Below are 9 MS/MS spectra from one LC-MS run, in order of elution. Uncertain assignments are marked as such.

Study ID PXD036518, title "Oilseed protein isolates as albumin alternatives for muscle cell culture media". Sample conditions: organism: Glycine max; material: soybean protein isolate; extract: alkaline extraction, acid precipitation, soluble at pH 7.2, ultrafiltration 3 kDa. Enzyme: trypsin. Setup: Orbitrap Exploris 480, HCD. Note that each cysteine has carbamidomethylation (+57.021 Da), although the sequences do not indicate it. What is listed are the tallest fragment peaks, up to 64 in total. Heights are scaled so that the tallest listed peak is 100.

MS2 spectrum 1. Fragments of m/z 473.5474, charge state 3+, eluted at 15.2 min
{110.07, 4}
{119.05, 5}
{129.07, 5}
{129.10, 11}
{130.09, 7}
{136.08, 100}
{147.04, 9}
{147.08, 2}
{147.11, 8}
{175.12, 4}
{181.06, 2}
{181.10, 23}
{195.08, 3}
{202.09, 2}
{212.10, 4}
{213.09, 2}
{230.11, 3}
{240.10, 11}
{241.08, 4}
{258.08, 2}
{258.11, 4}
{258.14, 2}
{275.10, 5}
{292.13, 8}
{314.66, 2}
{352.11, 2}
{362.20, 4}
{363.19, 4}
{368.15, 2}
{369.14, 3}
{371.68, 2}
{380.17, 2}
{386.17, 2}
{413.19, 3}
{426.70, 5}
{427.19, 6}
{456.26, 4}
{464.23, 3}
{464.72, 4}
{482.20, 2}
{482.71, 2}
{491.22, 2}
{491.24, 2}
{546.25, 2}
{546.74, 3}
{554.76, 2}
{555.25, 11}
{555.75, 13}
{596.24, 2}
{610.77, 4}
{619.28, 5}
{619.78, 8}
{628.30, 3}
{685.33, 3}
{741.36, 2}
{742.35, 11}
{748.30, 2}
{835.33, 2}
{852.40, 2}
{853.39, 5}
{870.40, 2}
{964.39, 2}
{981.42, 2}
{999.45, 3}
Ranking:
- YQQEQGGHQ(deam)SQK	uncertain, 50%
- YQQEQGGHQSQ(deam)K	uncertain, 45%
Interpreted peaks (top candidate): [(110.07, "immonium H"), (129.10, "y1-H2O"), (130.09, "y1-NH3"), (136.08, "immonium Y"), (147.11, "y1"), (230.11, "internal-QE-CO"), (240.10, "internal-QE-H2O"), (258.11, "internal-QE"), (258.14, "y2-NH3"), (275.10, "b2-NH3"), (292.13, "b2"), (314.66, "y5²⁺"), (362.20, "y3"), (368.15, "internal-QQE-H2O"), (371.68, "y7²⁺"), (380.17, "internal-QGGH"), (386.17, "internal-QQE"), (426.70, "y8-H2O²⁺"), (427.19, "y8-NH3²⁺"), (491.22, "y9-H2O²⁺"), (491.24, "y4"), (555.25, "y10-H2O²⁺"), (555.75, "y10-NH3²⁺"), (619.28, "y11-H2O²⁺"), (619.78, "y11-NH3²⁺"), (628.30, "y5"), (685.33, "y6"), (742.35, "y7"), (852.40, "y8-H2O"), (853.39, "y8-NH3"), (870.40, "y8"), (999.45, "y9")]

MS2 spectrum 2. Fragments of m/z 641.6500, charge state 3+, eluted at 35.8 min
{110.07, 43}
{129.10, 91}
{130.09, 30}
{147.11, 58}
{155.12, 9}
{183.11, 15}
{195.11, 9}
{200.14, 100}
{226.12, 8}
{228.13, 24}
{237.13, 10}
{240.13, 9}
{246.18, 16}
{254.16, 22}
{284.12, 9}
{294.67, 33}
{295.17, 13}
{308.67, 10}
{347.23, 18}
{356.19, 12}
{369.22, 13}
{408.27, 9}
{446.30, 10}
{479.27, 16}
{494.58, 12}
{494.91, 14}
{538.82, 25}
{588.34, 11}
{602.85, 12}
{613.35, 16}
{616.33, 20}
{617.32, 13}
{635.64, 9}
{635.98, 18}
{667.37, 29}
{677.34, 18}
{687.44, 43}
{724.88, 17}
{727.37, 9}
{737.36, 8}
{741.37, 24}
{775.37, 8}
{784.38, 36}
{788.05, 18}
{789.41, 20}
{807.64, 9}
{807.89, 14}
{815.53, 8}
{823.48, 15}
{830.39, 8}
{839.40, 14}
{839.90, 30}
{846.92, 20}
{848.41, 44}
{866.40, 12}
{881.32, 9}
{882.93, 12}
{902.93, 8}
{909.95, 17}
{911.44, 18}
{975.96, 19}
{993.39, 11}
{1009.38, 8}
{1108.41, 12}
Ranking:
- NLQGENEGEDKGAIVTVK with a sodium ion in place of a proton (+21.982 Da) (unlocalised)	probable, 90%
Interpreted peaks: [(129.10, "y1-H2O"), (130.09, "y1-NH3"), (147.11, "y1"), (200.14, "a2"), (228.13, "b2"), (246.18, "y2"), (347.23, "y3"), (356.19, "b3"), (408.27, "y8²⁺"), (446.30, "y4"), (635.64, "prec-H2O³⁺"), (635.98, "prec-NH3³⁺"), (687.44, "y7"), (775.37, "y15-H2O²⁺"), (784.38, "y15²⁺"), (815.53, "y8"), (830.39, "b16-H2O²⁺"), (839.90, "y16-NH3²⁺"), (848.41, "y16²⁺"), (993.39, "b9"), (1108.41, "b10")]

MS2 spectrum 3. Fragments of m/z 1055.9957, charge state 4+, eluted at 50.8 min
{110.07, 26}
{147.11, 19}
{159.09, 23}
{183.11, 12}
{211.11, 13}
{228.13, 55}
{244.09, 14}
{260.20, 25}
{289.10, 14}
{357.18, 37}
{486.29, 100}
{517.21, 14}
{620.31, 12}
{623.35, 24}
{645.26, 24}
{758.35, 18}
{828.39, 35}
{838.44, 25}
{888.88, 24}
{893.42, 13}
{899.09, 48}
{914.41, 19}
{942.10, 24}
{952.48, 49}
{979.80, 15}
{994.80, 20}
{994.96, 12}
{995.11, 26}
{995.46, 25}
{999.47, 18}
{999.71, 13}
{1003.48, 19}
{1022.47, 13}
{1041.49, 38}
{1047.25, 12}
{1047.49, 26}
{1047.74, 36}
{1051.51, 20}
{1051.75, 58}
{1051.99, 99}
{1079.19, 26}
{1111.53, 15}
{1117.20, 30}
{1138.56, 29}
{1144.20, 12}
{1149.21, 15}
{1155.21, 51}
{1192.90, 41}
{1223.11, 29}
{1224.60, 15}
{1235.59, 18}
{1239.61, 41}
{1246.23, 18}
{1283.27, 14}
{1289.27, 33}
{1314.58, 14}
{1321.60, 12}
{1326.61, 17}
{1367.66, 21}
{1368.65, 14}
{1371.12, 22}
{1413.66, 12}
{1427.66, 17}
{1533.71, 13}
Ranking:
- LNECQLNNLNALEPDHRVESEGGLIQTWNSQHPELK with a calcium ion in place of two protons (+37.947 Da); the site is not settled	probable, 90%
Interpreted peaks: [(110.07, "immonium H"), (147.11, "y1"), (159.09, "immonium W"), (211.11, "b2-NH3"), (228.13, "b2"), (244.09, "internal-NE"), (260.20, "y2"), (289.10, "internal-CQ"), (357.18, "b3"), (486.29, "y4"), (517.21, "b4"), (620.31, "y10²⁺"), (623.35, "y5"), (645.26, "b5"), (758.35, "b6"), (838.44, "y7"), (914.41, "b24³⁺"), (942.10, "y24³⁺"), (952.48, "y8"), (979.80, "y25³⁺"), (994.80, "b26³⁺"), (1003.48, "y26³⁺"), (1041.49, "y27³⁺"), (1051.75, "prec-NH3⁴⁺"), (1051.99, "prec-NH3⁴⁺ isotope"), (1079.19, "y28³⁺"), (1117.20, "y29³⁺"), (1138.56, "y9"), (1155.21, "y30³⁺"), (1192.90, "y31³⁺"), (1223.11, "y21²⁺"), (1235.59, "y32³⁺"), (1239.61, "y10"), (1314.58, "b23²⁺"), (1367.66, "y11"), (1371.12, "b24²⁺"), (1427.66, "b25²⁺"), (1533.71, "b27-NH3²⁺")]

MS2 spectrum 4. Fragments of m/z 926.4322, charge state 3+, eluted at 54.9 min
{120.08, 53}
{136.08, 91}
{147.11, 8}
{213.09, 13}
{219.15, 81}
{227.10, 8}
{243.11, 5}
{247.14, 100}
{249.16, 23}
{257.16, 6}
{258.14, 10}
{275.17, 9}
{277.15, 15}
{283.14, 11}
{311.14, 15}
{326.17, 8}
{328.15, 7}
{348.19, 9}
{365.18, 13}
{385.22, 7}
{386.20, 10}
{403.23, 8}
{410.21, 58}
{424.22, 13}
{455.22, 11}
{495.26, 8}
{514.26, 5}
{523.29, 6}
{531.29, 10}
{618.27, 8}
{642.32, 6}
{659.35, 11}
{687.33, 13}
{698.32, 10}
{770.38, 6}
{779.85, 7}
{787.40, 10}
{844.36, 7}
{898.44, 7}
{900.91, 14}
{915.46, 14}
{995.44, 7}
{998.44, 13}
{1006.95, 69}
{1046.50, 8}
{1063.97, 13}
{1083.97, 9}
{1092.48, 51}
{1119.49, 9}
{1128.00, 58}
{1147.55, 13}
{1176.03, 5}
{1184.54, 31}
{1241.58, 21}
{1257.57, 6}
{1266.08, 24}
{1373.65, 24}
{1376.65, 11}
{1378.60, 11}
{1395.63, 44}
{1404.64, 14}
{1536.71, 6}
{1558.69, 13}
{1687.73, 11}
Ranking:
- VFYLAGNPDIEYPETMQQQQQQK plus a sodium ion in place of a proton (+21.982 Da), site not determined	probable, 90%
Interpreted peaks: [(120.08, "immonium F"), (136.08, "immonium Y"), (147.11, "y1"), (213.09, "internal-PD"), (219.15, "a2"), (227.10, "internal-PE"), (243.11, "internal-AGN"), (247.14, "b2"), (249.16, "internal-YL-CO"), (257.16, "y2-H2O"), (258.14, "y2-NH3"), (275.17, "y2"), (277.15, "internal-YL"), (283.14, "internal-FY-CO"), (311.14, "internal-FY"), (326.17, "internal-PDI"), (328.15, "internal-PET"), (348.19, "internal-YLA"), (385.22, "y3-H2O"), (386.20, "y3-NH3"), (403.23, "y3"), (410.21, "b3"), (424.22, "internal-FYL"), (495.26, "internal-FYLA"), (514.26, "y4-NH3"), (523.29, "b4"), (531.29, "y4"), (642.32, "y5-NH3"), (659.35, "y5"), (687.33, "y11²⁺"), (770.38, "y6-NH3"), (787.40, "y6"), (844.36, "y13²⁺"), (898.44, "y7-NH3"), (900.91, "y14²⁺"), (915.46, "y7"), (998.44, "y16-NH3²⁺"), (1006.95, "y16²⁺"), (1046.50, "y8"), (1063.97, "y17²⁺"), (1083.97, "y18-NH3²⁺"), (1092.48, "y18²⁺"), (1119.49, "y19-NH3²⁺"), (1128.00, "y19²⁺"), (1147.55, "y9"), (1176.03, "y20-NH3²⁺"), (1184.54, "y20²⁺"), (1241.58, "b11"), (1257.57, "y21-NH3²⁺"), (1266.08, "y21²⁺"), (1373.65, "y11"), (1376.65, "a12"), (1404.64, "b12"), (1536.71, "y12"), (1687.73, "y13")]

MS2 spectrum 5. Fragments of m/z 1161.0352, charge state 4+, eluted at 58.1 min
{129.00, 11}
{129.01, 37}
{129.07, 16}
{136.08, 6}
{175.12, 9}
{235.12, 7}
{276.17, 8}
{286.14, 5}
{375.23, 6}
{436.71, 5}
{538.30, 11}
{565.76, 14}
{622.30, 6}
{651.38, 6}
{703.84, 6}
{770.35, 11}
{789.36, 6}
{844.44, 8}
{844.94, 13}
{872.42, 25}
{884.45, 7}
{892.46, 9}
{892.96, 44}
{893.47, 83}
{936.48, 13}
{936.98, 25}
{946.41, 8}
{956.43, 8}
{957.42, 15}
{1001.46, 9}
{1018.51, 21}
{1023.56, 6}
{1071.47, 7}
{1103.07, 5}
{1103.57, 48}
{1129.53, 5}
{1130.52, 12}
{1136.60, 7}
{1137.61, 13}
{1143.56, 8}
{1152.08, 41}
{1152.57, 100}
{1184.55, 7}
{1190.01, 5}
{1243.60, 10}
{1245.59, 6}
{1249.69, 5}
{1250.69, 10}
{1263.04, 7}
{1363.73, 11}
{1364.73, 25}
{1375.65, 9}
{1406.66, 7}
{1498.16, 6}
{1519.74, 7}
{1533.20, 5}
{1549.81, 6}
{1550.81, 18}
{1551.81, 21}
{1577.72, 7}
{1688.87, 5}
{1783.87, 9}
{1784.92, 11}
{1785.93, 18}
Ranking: no reliable match

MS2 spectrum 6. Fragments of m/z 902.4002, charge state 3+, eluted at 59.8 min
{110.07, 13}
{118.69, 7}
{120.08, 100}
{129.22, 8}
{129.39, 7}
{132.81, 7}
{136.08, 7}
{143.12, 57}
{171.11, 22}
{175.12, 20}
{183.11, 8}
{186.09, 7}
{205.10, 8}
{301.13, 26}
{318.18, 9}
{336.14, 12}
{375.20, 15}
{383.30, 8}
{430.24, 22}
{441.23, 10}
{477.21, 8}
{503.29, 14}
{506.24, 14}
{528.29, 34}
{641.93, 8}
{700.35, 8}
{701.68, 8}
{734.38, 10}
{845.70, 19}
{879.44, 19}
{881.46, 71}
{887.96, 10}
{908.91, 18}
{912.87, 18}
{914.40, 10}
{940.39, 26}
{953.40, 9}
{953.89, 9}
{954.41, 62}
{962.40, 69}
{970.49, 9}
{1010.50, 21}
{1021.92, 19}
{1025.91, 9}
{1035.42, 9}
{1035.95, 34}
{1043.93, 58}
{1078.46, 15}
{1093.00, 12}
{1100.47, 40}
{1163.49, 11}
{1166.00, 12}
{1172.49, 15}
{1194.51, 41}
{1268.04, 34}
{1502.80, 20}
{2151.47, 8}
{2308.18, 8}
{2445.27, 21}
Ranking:
- GIFGMIYPGCPSTFEEPQQPQQR, carrying a potassium ion in place of a proton (+37.956 Da) at an undetermined site	probable, 90%
Interpreted peaks: [(120.08, "immonium F"), (136.08, "immonium Y"), (143.12, "a2"), (171.11, "b2"), (175.12, "y1"), (205.10, "internal-FG"), (318.18, "b3"), (336.14, "internal-FGM"), (375.20, "b4"), (441.23, "y7²⁺"), (506.24, "b5"), (528.29, "y4"), (845.70, "y21³⁺"), (879.44, "b8"), (881.46, "y7"), (953.40, "y16-H2O²⁺"), (953.89, "y16-NH3²⁺"), (962.40, "y16²⁺"), (1010.50, "y8"), (1035.42, "y17-NH3²⁺"), (1043.93, "y17²⁺"), (1100.47, "y18²⁺"), (1166.00, "y19²⁺"), (1194.51, "y20²⁺"), (1268.04, "y21²⁺")]

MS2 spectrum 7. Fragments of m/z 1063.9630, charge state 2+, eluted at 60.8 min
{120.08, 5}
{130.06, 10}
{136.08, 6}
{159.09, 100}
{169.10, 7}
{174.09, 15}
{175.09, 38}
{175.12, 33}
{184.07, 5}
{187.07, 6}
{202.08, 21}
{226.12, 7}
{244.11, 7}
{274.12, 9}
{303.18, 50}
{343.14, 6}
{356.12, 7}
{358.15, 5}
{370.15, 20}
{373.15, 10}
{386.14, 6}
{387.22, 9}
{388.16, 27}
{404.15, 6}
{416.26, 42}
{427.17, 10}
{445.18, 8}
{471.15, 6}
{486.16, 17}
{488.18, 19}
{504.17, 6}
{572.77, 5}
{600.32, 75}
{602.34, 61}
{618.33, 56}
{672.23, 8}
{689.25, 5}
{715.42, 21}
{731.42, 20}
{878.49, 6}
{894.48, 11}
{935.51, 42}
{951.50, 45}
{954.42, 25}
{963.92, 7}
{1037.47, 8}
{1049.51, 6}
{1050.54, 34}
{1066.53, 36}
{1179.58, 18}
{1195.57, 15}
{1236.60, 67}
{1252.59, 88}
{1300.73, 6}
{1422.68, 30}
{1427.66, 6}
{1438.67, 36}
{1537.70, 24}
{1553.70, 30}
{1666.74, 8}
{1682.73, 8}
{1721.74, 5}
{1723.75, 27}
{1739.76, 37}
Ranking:
- NSWGEDWGEDGYIW(ox)IQR	uncertain, 55%
- NSWGEDW(ox)GEDGYIWIQR	outside chance, 15%
Interpreted peaks (top candidate): [(136.08, "immonium Y"), (159.09, "immonium W"), (174.09, "a2"), (175.12, "y1"), (184.07, "b2-H2O"), (187.07, "internal-GE"), (202.08, "b2"), (244.11, "internal-WG"), (274.12, "internal-SW"), (303.18, "y2"), (370.15, "b3-H2O"), (373.15, "internal-WGE"), (388.16, "b3"), (416.26, "y3"), (427.17, "b4-H2O"), (445.18, "b4"), (488.18, "internal-WGED"), (600.32, "y4-H2O"), (618.33, "y4"), (672.23, "b6-NH3"), (689.25, "b6"), (731.42, "y5"), (894.48, "y6"), (951.50, "y7"), (954.42, "y15-H2O²⁺"), (1066.53, "y8"), (1195.57, "y9"), (1252.59, "y10"), (1438.67, "y11"), (1553.70, "y12"), (1682.73, "y13"), (1721.74, "y14-H2O"), (1739.76, "y14")]

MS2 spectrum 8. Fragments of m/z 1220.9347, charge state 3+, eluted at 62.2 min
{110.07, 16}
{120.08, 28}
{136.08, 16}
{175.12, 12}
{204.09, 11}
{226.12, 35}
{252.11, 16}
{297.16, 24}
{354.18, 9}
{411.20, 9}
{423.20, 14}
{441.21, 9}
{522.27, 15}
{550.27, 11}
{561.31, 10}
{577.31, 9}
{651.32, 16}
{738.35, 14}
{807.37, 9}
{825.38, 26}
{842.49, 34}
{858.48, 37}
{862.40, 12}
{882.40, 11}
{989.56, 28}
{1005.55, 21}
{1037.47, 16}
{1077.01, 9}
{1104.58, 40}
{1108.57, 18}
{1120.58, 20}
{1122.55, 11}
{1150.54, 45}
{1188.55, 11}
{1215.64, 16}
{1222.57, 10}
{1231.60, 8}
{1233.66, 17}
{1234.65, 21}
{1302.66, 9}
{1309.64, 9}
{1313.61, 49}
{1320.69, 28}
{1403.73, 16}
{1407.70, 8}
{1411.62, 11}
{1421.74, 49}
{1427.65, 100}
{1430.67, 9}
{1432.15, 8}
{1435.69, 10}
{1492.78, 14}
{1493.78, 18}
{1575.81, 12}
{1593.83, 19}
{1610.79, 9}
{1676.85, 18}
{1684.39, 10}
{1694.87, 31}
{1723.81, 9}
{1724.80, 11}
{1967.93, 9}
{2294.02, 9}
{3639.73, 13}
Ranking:
- HNIGQTSSPDIYNPQAGSVTTATSLDFPALSW(ox)LR	uncertain, 60%
- HNIGQTSSPDIYNPQAGSVTTATSLDFP(ox)ALSWLR	outside chance, 15%
Interpreted peaks (top candidate): [(110.07, "immonium H"), (120.08, "immonium F"), (136.08, "immonium Y"), (175.12, "y1"), (226.12, "internal-PQ"), (252.11, "b2"), (297.16, "internal-PQA"), (354.18, "internal-PQAG"), (411.20, "internal-NPQA"), (441.21, "internal-PQAGS"), (550.27, "b5"), (577.31, "y4"), (651.32, "b6"), (738.35, "b7"), (807.37, "b8-H2O"), (825.38, "b8"), (858.48, "y7"), (862.40, "b16²⁺"), (882.40, "b17-NH3²⁺"), (1005.55, "y8"), (1037.47, "b10"), (1108.57, "y21-H2O²⁺"), (1120.58, "y9"), (1122.55, "a11"), (1150.54, "b11"), (1215.64, "y10-H2O"), (1233.66, "y10"), (1234.65, "y10 isotope"), (1313.61, "b12"), (1320.69, "y11"), (1403.73, "y12-H2O"), (1421.74, "y12"), (1427.65, "b13"), (1492.78, "y13"), (1493.78, "y13 isotope"), (1575.81, "y14-H2O"), (1593.83, "y14"), (1676.85, "y15-H2O"), (1694.87, "y15"), (1723.81, "b16"), (1724.80, "b16 isotope")]

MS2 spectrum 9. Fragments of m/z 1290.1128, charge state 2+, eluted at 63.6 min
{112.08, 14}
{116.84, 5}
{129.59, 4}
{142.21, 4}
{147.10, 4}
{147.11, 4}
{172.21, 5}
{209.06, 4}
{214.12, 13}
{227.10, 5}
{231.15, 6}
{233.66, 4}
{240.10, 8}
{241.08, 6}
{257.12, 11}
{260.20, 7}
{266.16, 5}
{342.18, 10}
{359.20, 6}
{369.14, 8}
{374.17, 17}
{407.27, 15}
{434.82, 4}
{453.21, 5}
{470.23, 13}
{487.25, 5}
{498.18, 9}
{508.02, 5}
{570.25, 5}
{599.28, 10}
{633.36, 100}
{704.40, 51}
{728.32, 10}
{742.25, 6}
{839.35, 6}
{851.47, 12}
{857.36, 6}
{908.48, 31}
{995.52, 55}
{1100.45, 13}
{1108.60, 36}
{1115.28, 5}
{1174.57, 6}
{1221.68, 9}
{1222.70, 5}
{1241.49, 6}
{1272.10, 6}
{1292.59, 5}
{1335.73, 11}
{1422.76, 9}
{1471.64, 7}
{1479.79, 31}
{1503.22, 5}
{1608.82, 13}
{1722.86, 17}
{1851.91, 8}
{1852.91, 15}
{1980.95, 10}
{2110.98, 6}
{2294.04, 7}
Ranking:
- GK(fo)QQEEENEGSNILSGFAPEFLK	probable, 85%
Bond coverage: 20 of 22
Interpreted peaks: [(147.11, "y1"), (214.12, "b2"), (227.10, "internal-PE"), (257.12, "internal-QQ"), (260.20, "y2"), (342.18, "b3"), (374.17, "internal-PEF"), (407.27, "y3"), (453.21, "b4-NH3"), (470.23, "b4"), (487.25, "internal-PEFL"), (599.28, "b5"), (633.36, "y5"), (704.40, "y6"), (728.32, "b6"), (839.35, "b7-H2O"), (851.47, "y7"), (857.36, "b7"), (908.48, "y8"), (995.52, "y9"), (1100.45, "b9"), (1108.60, "y10"), (1221.68, "y11"), (1335.73, "y12"), (1422.76, "y13"), (1471.64, "b13"), (1479.79, "y14"), (1608.82, "y15"), (1722.86, "y16"), (1851.91, "y17"), (1852.91, "y17 isotope"), (1980.95, "y18")]